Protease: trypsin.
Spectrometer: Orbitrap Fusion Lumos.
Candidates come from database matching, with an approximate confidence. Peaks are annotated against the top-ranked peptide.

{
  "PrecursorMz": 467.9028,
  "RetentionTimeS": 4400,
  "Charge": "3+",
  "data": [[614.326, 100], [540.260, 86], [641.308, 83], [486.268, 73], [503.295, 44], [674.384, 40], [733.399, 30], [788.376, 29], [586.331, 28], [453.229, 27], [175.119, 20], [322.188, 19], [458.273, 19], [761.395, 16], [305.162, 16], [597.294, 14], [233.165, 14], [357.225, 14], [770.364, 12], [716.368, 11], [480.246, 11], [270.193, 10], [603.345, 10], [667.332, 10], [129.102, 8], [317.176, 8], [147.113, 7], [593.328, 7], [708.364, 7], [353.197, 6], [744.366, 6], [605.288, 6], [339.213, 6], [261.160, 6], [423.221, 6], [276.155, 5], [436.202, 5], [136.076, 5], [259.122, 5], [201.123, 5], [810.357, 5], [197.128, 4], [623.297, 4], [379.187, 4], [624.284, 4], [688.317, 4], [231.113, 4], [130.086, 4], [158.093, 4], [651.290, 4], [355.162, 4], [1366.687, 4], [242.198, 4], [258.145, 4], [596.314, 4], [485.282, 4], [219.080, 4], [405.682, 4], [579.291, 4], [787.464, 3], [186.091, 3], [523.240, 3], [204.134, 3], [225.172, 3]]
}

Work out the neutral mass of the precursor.
Mass (neutral) 1400.687 Da, computed as (m/z − 1.00728) × 3.

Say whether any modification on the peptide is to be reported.
None.

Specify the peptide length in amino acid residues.
The peptide has 11 residues.

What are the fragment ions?
175.119 (y1 +R); 322.188 (y2 +F); 453.229 (y3 +M); 540.260 (y4 +S); 641.308 (y5 +T); 788.376 (y6 +F); 523.240 (y8++ +EQ); 623.297 (y10++ +IS); 270.193 (b2 +RI); 357.225 (b3 +S); 486.268 (b4 +E); 614.326 (b5 +Q); 761.395 (b6 +F); 158.093 (y1-NH3); 305.162 (y2-NH3); 436.202 (y3-NH3); 624.284 (y5-NH3); 770.364 (y6-H2O); 339.213 (b3-H2O); 596.314 (b5-H2O); 597.294 (b5-NH3); 744.366 (b6-NH3); 605.288 (b10-H2O++); 242.198 (a2); 458.273 (a4); 586.331 (a5); 733.399 (a6); 201.123 (internal IS); 219.080 (internal SM)

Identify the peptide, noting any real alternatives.
RISEQFTSMFR (prob. 99%)

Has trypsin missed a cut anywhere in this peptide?
Missed after R1; count 1.